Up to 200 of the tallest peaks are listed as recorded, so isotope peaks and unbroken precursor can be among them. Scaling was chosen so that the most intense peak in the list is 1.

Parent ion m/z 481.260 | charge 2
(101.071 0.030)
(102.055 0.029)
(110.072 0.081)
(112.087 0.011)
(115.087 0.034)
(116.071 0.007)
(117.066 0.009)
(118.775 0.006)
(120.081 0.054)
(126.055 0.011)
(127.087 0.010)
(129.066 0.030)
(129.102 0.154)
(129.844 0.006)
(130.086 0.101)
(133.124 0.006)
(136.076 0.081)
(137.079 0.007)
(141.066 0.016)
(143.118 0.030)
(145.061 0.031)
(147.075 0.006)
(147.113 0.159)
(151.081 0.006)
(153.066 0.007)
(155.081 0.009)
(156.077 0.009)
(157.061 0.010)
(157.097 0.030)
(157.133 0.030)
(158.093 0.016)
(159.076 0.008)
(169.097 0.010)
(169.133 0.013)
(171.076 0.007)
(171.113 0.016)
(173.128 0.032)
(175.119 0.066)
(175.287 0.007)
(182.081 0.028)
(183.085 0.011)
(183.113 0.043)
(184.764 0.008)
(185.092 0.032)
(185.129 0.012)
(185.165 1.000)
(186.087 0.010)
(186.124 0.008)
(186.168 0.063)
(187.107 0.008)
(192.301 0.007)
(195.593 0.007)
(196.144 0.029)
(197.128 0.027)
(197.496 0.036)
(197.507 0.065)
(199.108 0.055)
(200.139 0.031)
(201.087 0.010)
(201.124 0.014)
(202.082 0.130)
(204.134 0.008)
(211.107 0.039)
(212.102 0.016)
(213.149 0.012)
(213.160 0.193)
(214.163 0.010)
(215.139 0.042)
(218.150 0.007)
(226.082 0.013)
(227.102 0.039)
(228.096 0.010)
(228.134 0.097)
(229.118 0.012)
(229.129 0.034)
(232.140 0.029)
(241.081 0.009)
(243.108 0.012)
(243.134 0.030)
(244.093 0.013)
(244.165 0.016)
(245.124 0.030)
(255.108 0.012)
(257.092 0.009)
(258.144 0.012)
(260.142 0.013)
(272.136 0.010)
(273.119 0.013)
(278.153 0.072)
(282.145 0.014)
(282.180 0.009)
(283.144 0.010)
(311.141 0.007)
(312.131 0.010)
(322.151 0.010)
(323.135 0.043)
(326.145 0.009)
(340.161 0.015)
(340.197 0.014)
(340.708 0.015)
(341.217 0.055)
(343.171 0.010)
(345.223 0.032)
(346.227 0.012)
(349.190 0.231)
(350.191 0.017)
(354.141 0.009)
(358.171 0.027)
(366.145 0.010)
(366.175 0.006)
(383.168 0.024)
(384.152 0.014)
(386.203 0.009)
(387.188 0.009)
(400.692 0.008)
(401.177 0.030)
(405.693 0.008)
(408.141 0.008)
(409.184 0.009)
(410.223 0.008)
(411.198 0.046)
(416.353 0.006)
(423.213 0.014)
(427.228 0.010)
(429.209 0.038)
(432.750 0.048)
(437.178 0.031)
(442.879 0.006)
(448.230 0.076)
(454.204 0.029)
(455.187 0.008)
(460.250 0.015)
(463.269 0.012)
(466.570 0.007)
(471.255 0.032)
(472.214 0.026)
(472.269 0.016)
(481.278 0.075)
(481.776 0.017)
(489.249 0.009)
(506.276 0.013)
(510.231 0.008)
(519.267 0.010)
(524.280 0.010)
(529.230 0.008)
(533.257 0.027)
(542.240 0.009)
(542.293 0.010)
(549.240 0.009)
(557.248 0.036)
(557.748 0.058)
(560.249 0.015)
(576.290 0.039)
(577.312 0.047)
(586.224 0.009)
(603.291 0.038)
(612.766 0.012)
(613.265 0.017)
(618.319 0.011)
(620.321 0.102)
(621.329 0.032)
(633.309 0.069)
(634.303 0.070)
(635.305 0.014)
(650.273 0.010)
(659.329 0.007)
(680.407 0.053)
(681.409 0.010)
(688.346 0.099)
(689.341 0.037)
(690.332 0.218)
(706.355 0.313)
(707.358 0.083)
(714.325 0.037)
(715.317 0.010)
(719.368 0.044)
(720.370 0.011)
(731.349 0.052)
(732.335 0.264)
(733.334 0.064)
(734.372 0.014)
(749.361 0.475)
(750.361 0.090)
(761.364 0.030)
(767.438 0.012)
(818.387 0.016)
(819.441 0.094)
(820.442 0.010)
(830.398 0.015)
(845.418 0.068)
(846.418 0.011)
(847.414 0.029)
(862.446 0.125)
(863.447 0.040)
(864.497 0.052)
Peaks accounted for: 147.113 (y1); 278.153 (y2); 349.190 (y3); 620.321 (y5); 749.361 (y6); 862.446 (y7); 213.160 (b2); 129.102 (y1-18); 130.086 (y1-17); 260.142 (y2-18); 603.291 (y5-17); 731.349 (y6-18); 732.335 (y6-17); 366.175 (y6-18^2+); 845.418 (y7-17); 423.213 (y7-17^2+); 185.165 (a2); 215.139 (internal-IE-28); 243.134 (internal-IE); 272.136 (internal-N(deam)R); 343.171 (internal-N(deam)RA); 383.168 (internal-EN(deam)R-18); 401.177 (internal-EN(deam)R); 472.214 (internal-EN(deam)RA); 102.055 (imm E); 112.087 (imm R-17); 186.168 (a2 13C); 214.163 (b2 13C); 350.191 (y3 13C); 621.329 (y5 13C); 733.334 (y6-17 13C); 750.361 (y6 13C); 846.418 (y7-17 13C); 863.447 (y7 13C)
Rank 1: VIEN(deam)RAMK, probability 65%; or VIENR(cit)AMK, probability 30%
These differ only in where the modification sits.
Neutral mass: 960.505 Da

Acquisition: Organism: Homo sapiens. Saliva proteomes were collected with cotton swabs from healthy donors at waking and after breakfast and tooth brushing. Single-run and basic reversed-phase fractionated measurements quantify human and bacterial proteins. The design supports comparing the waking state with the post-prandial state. Conditions of this sample: material: saliva; clinical group: healthy; fraction: 5. Cleaved with trypsin. The data were collected using HCD fragmentation.